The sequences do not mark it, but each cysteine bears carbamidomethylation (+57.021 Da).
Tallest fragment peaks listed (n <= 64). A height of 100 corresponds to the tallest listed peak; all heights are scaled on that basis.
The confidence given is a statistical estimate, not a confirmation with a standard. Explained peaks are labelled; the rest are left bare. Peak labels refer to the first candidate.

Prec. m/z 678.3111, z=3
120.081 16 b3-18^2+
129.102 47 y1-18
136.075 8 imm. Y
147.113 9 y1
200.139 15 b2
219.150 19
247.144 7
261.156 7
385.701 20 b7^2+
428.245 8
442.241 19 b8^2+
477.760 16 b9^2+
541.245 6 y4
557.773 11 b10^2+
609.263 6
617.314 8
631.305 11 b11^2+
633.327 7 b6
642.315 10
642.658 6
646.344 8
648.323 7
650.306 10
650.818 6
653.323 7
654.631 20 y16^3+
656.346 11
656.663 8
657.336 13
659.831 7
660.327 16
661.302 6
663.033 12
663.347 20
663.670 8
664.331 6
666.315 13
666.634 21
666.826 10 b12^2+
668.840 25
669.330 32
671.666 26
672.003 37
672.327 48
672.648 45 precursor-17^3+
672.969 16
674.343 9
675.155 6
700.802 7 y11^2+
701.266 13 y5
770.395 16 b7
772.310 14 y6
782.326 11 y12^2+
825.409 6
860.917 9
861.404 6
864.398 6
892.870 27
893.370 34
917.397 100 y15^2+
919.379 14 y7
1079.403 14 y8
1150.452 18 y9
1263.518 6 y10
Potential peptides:
  AKGNVYHLACFACFSCK: 0.99
Neutral mass: 2031.911 Da

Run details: Experimental condition: run type: standard. Fragmentation | HCD. Sample: chemically synthesised peptides.